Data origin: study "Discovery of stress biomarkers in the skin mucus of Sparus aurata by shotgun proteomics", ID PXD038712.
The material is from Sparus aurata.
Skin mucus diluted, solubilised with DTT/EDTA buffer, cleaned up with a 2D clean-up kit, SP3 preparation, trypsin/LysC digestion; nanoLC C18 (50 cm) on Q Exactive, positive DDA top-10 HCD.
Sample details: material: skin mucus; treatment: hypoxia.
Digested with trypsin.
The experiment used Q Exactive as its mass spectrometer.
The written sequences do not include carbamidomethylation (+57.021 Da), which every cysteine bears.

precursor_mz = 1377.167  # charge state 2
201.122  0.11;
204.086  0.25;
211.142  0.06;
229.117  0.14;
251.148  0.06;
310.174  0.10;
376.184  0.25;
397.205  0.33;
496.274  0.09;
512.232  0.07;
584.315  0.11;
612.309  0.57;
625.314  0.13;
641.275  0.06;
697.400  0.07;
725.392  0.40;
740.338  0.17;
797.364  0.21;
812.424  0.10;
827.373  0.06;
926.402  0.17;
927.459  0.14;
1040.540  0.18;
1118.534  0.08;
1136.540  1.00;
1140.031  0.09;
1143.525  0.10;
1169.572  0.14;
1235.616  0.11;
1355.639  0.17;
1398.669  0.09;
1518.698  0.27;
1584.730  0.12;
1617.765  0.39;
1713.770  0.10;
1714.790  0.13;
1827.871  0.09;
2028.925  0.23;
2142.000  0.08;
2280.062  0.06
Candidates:
  DIFVHISDIEGEYVPIEGDEVSYK (prob. 0.99)
PTMs: none
Elemental formula: C125H185N27O43
Calculated mass: 2752.3120 Da
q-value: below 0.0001
Protein: Calcium regulated heat stable protein 1 (carhsp1, A0A671XST8)
Precursor neutral mass: 2752.319 Da
Residues whose order the peaks leave open: D1-I2, G11-E12, P15-I16, Y23-K24
Peak assignments:
- a2, 201.122
- int. PI, 211.142
- b2, 229.117
- int. HI, 251.148
- y2, 310.174
- b3, 376.184
- y3, 397.205
- y4, 496.274
- int. PIEGD, 512.232
- a5, 584.315
- b5, 612.309
- y5, 625.314
- int. PIEGDE, 641.275
- a6, 697.400
- b6, 725.392
- y6, 740.338
- y7, 797.364
- b7, 812.424
- y8, 926.402
- b8, 927.459
- b9, 1040.540
- y10-18, 1118.534
- y10, 1136.540
- y20^2+, 1140.031
- b10, 1169.572
- y11, 1235.616
- b12, 1355.639
- y12, 1398.669
- b13, 1518.698
- y14, 1584.730
- b14, 1617.765
- y15, 1713.770
- y18, 2028.925
- y19, 2142.000